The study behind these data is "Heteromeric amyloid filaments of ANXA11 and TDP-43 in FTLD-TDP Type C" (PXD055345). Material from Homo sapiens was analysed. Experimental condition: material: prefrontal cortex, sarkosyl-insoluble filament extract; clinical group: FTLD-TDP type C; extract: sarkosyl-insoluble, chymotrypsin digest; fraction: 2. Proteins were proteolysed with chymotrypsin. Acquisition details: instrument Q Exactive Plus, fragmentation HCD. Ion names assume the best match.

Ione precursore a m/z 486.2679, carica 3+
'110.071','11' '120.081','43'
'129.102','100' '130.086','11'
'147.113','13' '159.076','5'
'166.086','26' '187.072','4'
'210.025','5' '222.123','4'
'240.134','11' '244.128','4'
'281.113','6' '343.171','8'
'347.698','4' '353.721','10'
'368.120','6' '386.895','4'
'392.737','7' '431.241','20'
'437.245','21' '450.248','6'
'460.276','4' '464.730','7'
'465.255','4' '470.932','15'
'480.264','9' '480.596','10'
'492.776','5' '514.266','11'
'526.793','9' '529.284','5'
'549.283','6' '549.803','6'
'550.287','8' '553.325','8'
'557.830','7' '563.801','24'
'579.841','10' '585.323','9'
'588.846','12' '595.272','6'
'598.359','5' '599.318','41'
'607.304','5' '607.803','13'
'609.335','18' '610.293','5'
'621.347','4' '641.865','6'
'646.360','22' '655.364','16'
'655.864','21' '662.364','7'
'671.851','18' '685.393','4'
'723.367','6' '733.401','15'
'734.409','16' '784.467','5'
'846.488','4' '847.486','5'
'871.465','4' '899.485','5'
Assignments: {"y1 +F": 166.086, "y2 +D": 281.113, "y5 +DKA": 595.272, "y6 +K": 723.367, "y10++": 609.335, "b2 +[Gln->pyro-Glu]-QK": 240.134, "b5 +PRQ": 621.347, "b9++": 553.325, "b10++ +A": 588.846, "b11++ +D": 646.360, "b2-H2O": 222.123, "b10-H2O++": 579.841, "p-H2O+++": 480.264, "p-NH3+++": 480.596, "immonium F": 120.081}
Proposed peptide: [Gln->pyro-Glu]-QKPRQLKDKADF
Match confidence: 99%
Alternative assignments: none
Mods: cyclisation to pyroglutamate on the N-terminus | Molecular formula: C65H105N19O19 | Monoisotopic mass: 1455.7834 Da | Error: -1.1 ppm | Cleavages seen: 7 of 11 | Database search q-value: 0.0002 | Protein: Myosin-10 (MYH10, P35580) | Order not shown by the fragments: Q1-K2, P3-Q5, D8-K9